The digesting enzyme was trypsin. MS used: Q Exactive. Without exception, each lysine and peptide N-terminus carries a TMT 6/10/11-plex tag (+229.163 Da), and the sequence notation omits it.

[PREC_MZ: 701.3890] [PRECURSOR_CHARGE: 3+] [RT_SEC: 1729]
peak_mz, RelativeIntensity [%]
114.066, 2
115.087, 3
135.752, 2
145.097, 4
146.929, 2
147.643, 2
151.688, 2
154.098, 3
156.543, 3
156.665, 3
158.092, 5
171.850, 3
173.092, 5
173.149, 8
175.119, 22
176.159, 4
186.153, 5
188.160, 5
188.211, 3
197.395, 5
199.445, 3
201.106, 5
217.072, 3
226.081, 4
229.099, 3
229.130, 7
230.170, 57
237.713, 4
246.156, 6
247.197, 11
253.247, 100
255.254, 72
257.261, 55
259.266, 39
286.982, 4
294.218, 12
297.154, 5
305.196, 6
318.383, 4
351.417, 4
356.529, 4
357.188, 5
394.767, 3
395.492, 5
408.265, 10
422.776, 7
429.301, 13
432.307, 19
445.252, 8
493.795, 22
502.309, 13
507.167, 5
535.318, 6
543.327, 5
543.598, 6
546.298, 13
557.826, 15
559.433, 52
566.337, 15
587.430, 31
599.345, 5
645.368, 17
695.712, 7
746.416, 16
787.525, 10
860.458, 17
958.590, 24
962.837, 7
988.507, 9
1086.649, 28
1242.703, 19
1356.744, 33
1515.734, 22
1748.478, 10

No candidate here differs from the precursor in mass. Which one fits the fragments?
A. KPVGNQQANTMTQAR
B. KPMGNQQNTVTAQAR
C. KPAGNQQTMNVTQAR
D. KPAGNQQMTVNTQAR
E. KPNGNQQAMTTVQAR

B
Number of matched b and y ions: 5 for A, 15 for B, 5 for C, 5 for D and 5 for E.

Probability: 99%
Identified fragments: y1-NH3 = 158.092 | y1 = 175.119 | y2-NH3 = 229.130 | whole tag = 230.170 | y2 = 246.156 | b1++ = 294.218 | y3-NH3 = 357.188 | b3++ = 408.265 | y4 = 445.252 | b5++ = 493.795 | y5 = 546.298 | b6++ = 557.826 | a1 = 559.433 | b1 = 587.430 | y6 = 645.368 | prec-NH3+++ = 695.712 | y7 = 746.416 | a3 = 787.525 | y8 = 860.458 | b7 = 1242.703 | b8 = 1356.744 | y14 = 1515.734